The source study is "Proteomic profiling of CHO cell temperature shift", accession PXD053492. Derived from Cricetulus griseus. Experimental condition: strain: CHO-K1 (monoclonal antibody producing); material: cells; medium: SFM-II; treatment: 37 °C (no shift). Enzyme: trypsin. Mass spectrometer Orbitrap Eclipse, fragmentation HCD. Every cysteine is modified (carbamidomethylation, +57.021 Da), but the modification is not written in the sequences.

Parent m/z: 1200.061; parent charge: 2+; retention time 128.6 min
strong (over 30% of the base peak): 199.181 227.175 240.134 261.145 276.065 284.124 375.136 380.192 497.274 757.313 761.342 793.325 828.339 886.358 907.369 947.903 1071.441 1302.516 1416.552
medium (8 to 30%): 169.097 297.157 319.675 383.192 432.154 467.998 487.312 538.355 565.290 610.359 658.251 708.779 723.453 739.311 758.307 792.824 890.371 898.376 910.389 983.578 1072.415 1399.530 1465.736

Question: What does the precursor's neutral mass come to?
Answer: 2398.107 Da [(m/z − 1.00728) × 2].

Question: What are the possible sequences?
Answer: DCVGPEVENACANPAAGTVILLE (0.99)

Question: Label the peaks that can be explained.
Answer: 261.145 is y2, 487.312 is y4, 983.578 is y10, 276.065 is b2, 375.136 is b3, 432.154 is b4, 658.251 is b6, 757.313 is b7, 886.358 is b8, 1071.441 is b10, 1302.516 is b12, 1416.552 is b13, 739.311 is b7-H2O, 1399.530 is b13-NH3, 169.097 is int PA, 199.181 is int IL-CO, 227.175 is int IL, 240.134 is int PAA, 284.124 is int GPE, 297.157 is int PAAG, 383.192 is int VGPE, 497.274 is int PAAGTV

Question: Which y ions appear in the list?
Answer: y2, y4 and y10.